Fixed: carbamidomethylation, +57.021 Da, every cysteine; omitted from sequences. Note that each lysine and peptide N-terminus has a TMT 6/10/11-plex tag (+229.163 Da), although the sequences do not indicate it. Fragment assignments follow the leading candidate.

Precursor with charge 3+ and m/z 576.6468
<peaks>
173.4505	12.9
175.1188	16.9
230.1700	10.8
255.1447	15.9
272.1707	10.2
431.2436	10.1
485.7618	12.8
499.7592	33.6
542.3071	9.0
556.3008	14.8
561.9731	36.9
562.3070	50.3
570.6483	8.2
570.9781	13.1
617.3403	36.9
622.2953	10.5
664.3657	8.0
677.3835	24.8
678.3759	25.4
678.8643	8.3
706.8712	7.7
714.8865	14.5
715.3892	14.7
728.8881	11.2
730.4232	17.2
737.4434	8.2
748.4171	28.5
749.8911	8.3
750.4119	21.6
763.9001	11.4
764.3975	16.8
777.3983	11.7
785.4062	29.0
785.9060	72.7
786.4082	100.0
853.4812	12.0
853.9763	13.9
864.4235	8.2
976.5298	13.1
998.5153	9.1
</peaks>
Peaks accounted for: 175.1188: y1 +R, 272.1707: y2 +P, 617.3403: y5 +PFT, 730.4232: y6 +I, 431.2436: b3 +GSG, 677.3835: b5 +FV, 748.4171: b6 +A, 998.5153: b8 +VE(na), 255.1447: y2-NH3, 864.4235: y7-NH3, 570.6483: parent-H2O+++, 570.9781: parent-NH3+++, 230.1700: intact tag
Leading candidate: GSGFVAVEIPFTPR plus a sodium ion in place of a proton (+21.982 Da), site not determined [highly likely]

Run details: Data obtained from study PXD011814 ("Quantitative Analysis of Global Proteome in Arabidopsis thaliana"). The sample material stems from Arabidopsis thaliana. The sample: material: seedling. Digestion protease: trypsin. Precursors were fragmented using HCD; instrument: Q Exactive.